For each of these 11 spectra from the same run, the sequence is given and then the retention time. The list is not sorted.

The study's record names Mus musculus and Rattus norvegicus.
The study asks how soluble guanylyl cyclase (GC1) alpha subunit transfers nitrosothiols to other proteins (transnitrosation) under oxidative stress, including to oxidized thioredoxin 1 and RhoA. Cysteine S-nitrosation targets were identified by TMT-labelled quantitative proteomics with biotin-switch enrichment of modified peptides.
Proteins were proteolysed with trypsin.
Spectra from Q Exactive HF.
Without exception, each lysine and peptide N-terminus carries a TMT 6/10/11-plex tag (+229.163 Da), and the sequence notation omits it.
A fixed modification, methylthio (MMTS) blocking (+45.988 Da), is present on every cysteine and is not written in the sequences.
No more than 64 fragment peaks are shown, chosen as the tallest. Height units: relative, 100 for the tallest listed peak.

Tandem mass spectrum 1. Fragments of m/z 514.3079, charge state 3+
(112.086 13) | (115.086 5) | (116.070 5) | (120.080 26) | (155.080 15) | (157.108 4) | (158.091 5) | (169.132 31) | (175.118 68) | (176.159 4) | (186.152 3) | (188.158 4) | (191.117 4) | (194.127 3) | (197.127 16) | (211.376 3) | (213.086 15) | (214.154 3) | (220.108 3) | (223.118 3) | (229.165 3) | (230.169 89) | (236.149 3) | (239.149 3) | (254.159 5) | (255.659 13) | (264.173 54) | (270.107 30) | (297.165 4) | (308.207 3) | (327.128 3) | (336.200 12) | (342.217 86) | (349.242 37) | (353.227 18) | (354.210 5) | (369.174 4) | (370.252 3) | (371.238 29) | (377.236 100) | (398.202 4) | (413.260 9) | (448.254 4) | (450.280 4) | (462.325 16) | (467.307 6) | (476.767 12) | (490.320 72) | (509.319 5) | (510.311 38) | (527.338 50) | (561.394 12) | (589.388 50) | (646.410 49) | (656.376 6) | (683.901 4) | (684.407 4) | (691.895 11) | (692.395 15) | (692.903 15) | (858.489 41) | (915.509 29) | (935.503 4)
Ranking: {"FLVGPDGVPVRR": "almost certain"}
Marked peaks: [(112.086, "imm(R-NH3)"), (120.080, "imm(F)"), (155.080, "int(GP)"), (157.108, "y1-H2O"), (158.091, "y1-NH3"), (169.132, "int(VP-CO)"), (175.118, "y1"), (197.127, "int(VP)"), (213.086, "int(PD)"), (230.169, "whole tag"), (255.659, "y4-NH3²⁺"), (264.173, "y4²⁺"), (270.107, "int(GPD)"), (327.128, "int(GPDG)"), (342.217, "y6²⁺"), (349.242, "a1"), (353.227, "int(PVR)"), (369.174, "int(VGPD)"), (377.236, "b1"), (413.260, "y3-NH3"), (448.254, "y8²⁺"), (462.325, "a2"), (476.767, "y9²⁺"), (490.320, "b2"), (510.311, "y4-NH3"), (527.338, "y4"), (561.394, "a3"), (589.388, "b3"), (646.410, "b4"), (683.901, "b11²⁺"), (684.407, "b11²⁺ M+1"), (858.489, "b6"), (915.509, "b7"), (935.503, "y9-NH3")]
RT: 127.5 min

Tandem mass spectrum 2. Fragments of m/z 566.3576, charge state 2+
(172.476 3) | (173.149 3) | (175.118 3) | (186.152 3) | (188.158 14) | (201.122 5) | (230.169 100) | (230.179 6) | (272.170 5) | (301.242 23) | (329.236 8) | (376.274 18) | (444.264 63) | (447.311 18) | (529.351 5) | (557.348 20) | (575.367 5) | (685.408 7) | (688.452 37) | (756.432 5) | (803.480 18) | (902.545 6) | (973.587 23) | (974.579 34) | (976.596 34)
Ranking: {"VDLAGAK": "almost certain"}
Marked peaks: [(230.169, "whole tag"), (301.242, "a1"), (329.236, "b1"), (376.274, "y1"), (444.264, "b2"), (447.311, "y2"), (529.351, "a3"), (557.348, "b3"), (575.367, "y4"), (685.408, "b5"), (688.452, "y5"), (803.480, "y6")]
RT: 102.3 min

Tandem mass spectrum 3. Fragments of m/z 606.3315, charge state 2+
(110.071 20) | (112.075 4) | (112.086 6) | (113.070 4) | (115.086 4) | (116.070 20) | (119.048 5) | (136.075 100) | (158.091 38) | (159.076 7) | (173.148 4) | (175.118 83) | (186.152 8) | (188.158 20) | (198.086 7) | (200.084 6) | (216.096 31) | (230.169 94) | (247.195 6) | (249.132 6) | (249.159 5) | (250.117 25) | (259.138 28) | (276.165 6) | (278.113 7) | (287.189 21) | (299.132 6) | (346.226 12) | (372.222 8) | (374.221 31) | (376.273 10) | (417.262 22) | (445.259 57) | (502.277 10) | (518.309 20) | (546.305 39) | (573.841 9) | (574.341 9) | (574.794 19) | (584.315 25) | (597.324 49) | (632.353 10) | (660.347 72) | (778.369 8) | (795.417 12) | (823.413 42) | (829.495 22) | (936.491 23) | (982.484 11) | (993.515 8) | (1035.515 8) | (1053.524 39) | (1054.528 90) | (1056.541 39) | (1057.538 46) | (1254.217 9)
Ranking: {"GSATNYITR": "almost certain"}
Marked peaks: [(112.086, "imm(R-NH3)"), (136.075, "imm(Y)"), (158.091, "y1-NH3"), (159.076, "int(SA)"), (175.118, "y1"), (198.086, "int(TN-H2O)"), (216.096, "int(TN)"), (230.169, "whole tag"), (250.117, "int(NY-CO)"), (259.138, "y2-NH3"), (276.165, "y2"), (278.113, "int(NY)"), (287.189, "b1"), (346.226, "a2"), (372.222, "y3-NH3"), (374.221, "b2"), (417.262, "a3"), (445.259, "b3"), (518.309, "a4"), (546.305, "b4"), (597.324, "parent-H2O²⁺"), (632.353, "a5"), (660.347, "b5"), (795.417, "a6"), (823.413, "b6"), (936.491, "b7")]
RT: 77.3 min

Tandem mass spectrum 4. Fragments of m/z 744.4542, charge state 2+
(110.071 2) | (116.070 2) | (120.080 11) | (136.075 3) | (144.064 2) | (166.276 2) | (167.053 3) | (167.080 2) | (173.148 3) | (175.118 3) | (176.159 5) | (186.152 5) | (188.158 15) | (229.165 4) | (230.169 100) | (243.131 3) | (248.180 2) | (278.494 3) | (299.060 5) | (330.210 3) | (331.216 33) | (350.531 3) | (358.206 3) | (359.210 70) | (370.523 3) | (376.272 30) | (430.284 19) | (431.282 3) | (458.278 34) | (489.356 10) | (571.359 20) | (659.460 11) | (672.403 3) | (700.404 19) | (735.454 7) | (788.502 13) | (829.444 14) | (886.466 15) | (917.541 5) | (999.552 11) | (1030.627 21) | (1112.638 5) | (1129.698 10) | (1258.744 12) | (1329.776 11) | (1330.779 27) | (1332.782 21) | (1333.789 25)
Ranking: {"EVLEEGLLK": "almost certain"}
Marked peaks: [(230.169, "whole tag"), (243.131, "int(LE)"), (331.216, "a1"), (359.210, "b1"), (376.272, "y1"), (430.284, "a2"), (458.278, "b2"), (489.356, "y2"), (571.359, "b3"), (659.460, "y4"), (672.403, "a4"), (700.404, "b4"), (735.454, "parent-H2O²⁺"), (788.502, "y5"), (829.444, "b5"), (886.466, "b6"), (917.541, "y6"), (999.552, "b7"), (1030.627, "y7"), (1112.638, "b8"), (1129.698, "y8")]
RT: 160.0 min

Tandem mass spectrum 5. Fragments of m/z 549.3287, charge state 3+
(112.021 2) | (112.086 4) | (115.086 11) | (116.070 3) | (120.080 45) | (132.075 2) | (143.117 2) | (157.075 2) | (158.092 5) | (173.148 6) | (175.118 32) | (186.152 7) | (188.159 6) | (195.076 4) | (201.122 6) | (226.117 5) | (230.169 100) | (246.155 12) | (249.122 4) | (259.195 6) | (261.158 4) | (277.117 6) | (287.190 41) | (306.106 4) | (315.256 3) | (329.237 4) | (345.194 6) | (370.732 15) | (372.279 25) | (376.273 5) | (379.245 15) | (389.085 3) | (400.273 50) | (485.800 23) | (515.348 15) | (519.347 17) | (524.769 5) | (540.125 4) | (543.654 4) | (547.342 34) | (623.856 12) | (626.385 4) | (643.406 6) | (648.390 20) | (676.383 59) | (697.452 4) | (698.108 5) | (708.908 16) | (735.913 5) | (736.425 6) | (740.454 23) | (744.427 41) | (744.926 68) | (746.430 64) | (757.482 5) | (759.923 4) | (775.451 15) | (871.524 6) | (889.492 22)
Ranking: {"GLFEVNPQKR": "almost certain"}
Marked peaks: [(112.086, "imm(R-NH3)"), (120.080, "imm(F)"), (158.092, "y1-NH3"), (175.118, "y1"), (226.117, "int(PQ)"), (230.169, "whole tag"), (249.122, "int(FE-CO)"), (259.195, "a1"), (261.158, "int(LF)"), (277.117, "int(FE)"), (287.190, "b1"), (370.732, "y4-NH3²⁺"), (372.279, "a2"), (379.245, "y4²⁺"), (400.273, "b2"), (485.800, "y6²⁺"), (515.348, "y2-NH3"), (519.347, "a3"), (543.654, "parent-NH3³⁺"), (547.342, "b3"), (623.856, "y8²⁺"), (643.406, "y3-NH3"), (648.390, "a4"), (676.383, "b4"), (736.425, "b9²⁺"), (740.454, "y4-NH3"), (757.482, "y4"), (775.451, "b5"), (871.524, "y5"), (889.492, "b6")]
RT: 113.6 min

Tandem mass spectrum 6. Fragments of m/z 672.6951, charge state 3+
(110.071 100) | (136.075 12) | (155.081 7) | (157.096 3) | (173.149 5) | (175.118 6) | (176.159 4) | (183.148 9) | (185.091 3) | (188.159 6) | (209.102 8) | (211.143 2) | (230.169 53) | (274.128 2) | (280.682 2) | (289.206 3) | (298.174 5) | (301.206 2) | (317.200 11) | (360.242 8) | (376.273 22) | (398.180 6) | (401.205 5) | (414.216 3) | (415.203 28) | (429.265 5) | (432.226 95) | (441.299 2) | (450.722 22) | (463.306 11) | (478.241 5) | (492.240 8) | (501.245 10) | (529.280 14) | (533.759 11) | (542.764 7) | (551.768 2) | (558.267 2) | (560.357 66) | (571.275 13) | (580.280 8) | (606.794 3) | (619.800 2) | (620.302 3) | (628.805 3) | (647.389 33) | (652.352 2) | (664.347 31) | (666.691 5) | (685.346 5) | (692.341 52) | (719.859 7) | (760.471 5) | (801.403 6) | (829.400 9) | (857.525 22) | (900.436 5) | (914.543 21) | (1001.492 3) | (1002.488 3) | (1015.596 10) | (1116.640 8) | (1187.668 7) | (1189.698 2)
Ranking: {"SDPYHATTGPLSPSK": "almost certain"}
Marked peaks: [(110.071, "imm(H)"), (136.075, "imm(Y)"), (155.081, "int(GP)"), (157.096, "int(SP-CO)"), (183.148, "int(PL-CO)"), (185.091, "int(SP)"), (209.102, "int(HA)"), (211.143, "int(PL)"), (230.169, "whole tag"), (280.682, "y3²⁺"), (289.206, "a1"), (298.174, "int(PLS)"), (317.200, "b1"), (376.273, "y1"), (398.180, "int(PYH)"), (414.216, "b2-H2O"), (415.203, "b5²⁺"), (429.265, "y6²⁺"), (432.226, "b2"), (450.722, "b6²⁺"), (463.306, "y2"), (492.240, "b7-H2O²⁺"), (501.245, "b7²⁺"), (529.280, "b3"), (542.764, "b8-H2O²⁺"), (551.768, "b8²⁺"), (560.357, "y3"), (571.275, "b9-H2O²⁺"), (580.280, "b9²⁺"), (619.800, "b10-H2O²⁺"), (620.302, "b10-H2O²⁺ M+1"), (628.805, "b10²⁺"), (647.389, "y4"), (664.347, "a4"), (666.691, "parent-H2O³⁺"), (685.346, "b11²⁺"), (692.341, "b4"), (719.859, "b12-H2O²⁺"), (760.471, "y5"), (801.403, "a5"), (829.400, "b5"), (857.525, "y6"), (900.436, "b6"), (914.543, "y7"), (1001.492, "b7"), (1002.488, "b7 M+1"), (1015.596, "y8"), (1116.640, "y9"), (1187.668, "y10")]
RT: 102.5 min

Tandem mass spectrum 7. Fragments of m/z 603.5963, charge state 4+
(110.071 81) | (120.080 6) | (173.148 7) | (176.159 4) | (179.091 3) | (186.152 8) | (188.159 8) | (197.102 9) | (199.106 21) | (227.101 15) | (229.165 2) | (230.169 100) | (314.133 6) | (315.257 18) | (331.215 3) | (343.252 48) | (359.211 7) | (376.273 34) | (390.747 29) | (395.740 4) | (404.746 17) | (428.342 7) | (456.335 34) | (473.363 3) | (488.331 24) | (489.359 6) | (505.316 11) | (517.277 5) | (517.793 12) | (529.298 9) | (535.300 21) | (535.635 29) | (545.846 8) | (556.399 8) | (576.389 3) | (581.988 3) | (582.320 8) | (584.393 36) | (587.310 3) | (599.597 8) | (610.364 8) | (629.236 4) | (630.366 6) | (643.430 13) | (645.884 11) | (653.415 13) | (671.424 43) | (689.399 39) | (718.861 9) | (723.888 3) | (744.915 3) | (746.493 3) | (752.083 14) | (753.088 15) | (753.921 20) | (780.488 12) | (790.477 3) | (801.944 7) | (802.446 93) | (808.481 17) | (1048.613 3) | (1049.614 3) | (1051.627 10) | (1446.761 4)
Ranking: {"LIQSHPESAEDLKEK": "almost certain"}
Marked peaks: [(110.071, "imm(H)"), (199.106, "int(PE-CO)"), (227.101, "int(PE)"), (230.169, "whole tag"), (314.133, "int(PES)"), (315.257, "a1"), (343.252, "b1"), (376.273, "y1"), (395.740, "b5-H2O²⁺"), (404.746, "b5²⁺"), (428.342, "a2"), (456.335, "b2"), (488.331, "y4²⁺"), (505.316, "y2"), (517.793, "b7²⁺"), (535.300, "y10³⁺"), (535.635, "y10³⁺ M+1"), (545.846, "y5²⁺"), (556.399, "a3"), (584.393, "b3"), (610.364, "y6²⁺"), (629.236, "int(PESAED)"), (643.430, "a4"), (645.884, "y7²⁺"), (653.415, "b4-H2O"), (671.424, "b4"), (689.399, "y8²⁺"), (718.861, "b11²⁺"), (744.915, "y9-H2O²⁺"), (753.921, "y9²⁺"), (780.488, "a5"), (790.477, "b5-H2O"), (802.446, "y10²⁺"), (808.481, "b5")]
RT: 109.0 min

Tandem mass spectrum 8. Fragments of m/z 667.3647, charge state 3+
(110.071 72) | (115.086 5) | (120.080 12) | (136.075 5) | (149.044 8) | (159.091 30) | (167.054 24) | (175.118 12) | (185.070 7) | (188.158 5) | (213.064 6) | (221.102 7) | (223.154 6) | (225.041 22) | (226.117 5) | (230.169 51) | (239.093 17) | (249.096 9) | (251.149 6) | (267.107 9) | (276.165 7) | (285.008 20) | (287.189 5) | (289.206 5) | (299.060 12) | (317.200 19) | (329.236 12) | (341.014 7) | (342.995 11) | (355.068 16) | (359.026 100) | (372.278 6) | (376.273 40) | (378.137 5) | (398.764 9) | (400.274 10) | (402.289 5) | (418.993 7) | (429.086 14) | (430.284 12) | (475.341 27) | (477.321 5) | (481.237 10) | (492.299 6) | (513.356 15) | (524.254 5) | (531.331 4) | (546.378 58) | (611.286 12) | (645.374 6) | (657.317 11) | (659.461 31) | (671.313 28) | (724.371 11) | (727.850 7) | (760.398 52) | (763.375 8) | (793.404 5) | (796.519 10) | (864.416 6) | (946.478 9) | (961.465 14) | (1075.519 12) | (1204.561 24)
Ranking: {"SLTNDWEEHLAVK": "almost certain"}
Marked peaks: [(110.071, "imm(H)"), (159.091, "imm(W)"), (223.154, "int(HL-CO)"), (230.169, "whole tag"), (249.096, "int(EH-H2O)"), (251.149, "int(HL)"), (267.107, "int(EH)"), (289.206, "a1"), (317.200, "b1"), (376.273, "y1"), (398.764, "y5²⁺"), (402.289, "a2"), (430.284, "b2"), (475.341, "y2"), (531.331, "b3"), (546.378, "y3"), (645.374, "b4"), (659.461, "y4"), (671.313, "b9²⁺"), (727.850, "b10²⁺"), (760.398, "b5"), (763.375, "b11²⁺"), (796.519, "y5"), (946.478, "b6"), (1075.519, "b7"), (1204.561, "b8")]
RT: 150.4 min

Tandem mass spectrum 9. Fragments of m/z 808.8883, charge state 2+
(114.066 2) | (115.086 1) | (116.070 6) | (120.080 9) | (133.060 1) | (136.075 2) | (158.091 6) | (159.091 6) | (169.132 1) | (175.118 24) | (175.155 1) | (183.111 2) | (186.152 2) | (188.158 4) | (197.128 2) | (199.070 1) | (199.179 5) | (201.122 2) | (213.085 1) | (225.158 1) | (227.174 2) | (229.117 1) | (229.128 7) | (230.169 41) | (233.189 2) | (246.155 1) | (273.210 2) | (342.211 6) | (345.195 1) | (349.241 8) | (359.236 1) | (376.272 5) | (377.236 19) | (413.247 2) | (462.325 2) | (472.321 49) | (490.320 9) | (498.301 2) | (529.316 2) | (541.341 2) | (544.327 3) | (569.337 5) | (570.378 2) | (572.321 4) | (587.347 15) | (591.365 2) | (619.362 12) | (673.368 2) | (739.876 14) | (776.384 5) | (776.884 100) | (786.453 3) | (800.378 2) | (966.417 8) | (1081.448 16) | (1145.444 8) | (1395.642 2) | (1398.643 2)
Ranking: {"FLEM(ox)CDDLLAR": "highly likely"}
Marked peaks: [(120.080, "imm(F)"), (158.091, "y1-NH3"), (175.118, "y1"), (199.179, "int(LL-CO)"), (201.122, "int(DL-CO)"), (227.174, "int(LL)"), (229.117, "int(DL)"), (229.128, "y2-NH3"), (230.169, "whole tag"), (246.155, "y2"), (342.211, "y3-NH3"), (349.241, "a1"), (359.236, "y3"), (377.236, "b1"), (462.325, "a2"), (472.321, "y4"), (490.320, "b2"), (569.337, "y5-H2O"), (587.347, "y5"), (591.365, "a3"), (619.362, "b3"), (776.884, "parent-CH4SO²⁺"), (966.417, "b6-CH4SO"), (1081.448, "b7-CH4SO"), (1145.444, "b7")]
RT: 170.4 min

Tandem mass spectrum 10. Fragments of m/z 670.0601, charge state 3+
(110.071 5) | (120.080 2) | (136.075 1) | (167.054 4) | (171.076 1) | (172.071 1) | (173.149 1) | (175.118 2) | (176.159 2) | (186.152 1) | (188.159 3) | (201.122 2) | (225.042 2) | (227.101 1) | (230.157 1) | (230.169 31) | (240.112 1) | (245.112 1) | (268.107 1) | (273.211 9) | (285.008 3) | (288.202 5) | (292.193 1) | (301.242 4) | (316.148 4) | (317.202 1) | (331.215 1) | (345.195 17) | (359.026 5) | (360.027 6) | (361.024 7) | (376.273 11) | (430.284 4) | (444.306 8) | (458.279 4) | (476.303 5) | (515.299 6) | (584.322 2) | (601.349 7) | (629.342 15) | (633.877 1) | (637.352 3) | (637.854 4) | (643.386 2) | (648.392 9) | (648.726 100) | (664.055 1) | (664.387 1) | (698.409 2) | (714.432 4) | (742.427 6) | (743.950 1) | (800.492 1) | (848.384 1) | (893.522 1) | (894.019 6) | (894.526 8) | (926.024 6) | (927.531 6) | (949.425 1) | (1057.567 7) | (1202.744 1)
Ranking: {"DIGNIISDAM(ox)KK": "almost certain"}
Marked peaks: [(230.169, "whole tag"), (316.148, "int(ISD)"), (317.202, "a1"), (345.195, "b1"), (376.273, "y1"), (430.284, "a2"), (444.306, "y4-CH4SO²⁺"), (458.279, "b2"), (476.303, "y4²⁺"), (515.299, "b3"), (601.349, "a4"), (629.342, "b4"), (633.877, "y7²⁺"), (648.726, "parent-CH4SO³⁺"), (664.055, "parent-H2O³⁺"), (664.387, "parent-NH3³⁺"), (714.432, "a5"), (742.427, "b5"), (1057.567, "b8"), (1202.744, "y7-CH4SO")]
RT: 148.6 min

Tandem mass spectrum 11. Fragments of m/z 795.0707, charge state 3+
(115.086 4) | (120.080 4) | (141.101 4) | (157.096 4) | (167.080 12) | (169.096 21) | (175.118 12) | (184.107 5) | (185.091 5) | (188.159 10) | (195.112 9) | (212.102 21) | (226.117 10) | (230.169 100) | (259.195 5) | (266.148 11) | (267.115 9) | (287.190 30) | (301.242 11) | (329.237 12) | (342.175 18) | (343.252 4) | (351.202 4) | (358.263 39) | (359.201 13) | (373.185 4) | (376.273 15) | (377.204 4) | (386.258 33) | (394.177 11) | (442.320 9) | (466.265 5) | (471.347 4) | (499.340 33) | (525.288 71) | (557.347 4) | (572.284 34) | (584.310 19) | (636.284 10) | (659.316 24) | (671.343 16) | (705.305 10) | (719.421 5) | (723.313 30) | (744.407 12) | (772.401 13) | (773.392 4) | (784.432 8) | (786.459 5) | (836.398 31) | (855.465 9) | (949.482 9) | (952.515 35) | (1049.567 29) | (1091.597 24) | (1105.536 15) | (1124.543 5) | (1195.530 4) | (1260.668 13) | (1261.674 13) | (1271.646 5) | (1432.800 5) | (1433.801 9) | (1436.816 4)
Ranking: {"M(ox)SGDSLISSPNPPALSPQPSR": "almost certain"}
Marked peaks: [(175.118, "y1"), (230.169, "whole tag"), (266.148, "int(PPA)"), (342.175, "y3-NH3"), (359.201, "y3"), (377.204, "b1"), (466.265, "int(PPALS)"), (525.288, "y10²⁺"), (572.284, "b4-CH4SO"), (584.310, "y5"), (636.284, "b4"), (659.316, "b5-CH4SO"), (671.343, "y6"), (705.305, "b5-H2O"), (723.313, "b5"), (772.401, "b6-CH4SO"), (784.432, "y7"), (836.398, "b6"), (855.465, "y8"), (949.482, "b7"), (952.515, "y9"), (1049.567, "y10"), (1105.536, "b9-H2O"), (1260.668, "y12"), (1261.674, "y12 M+1")]
RT: 139.1 min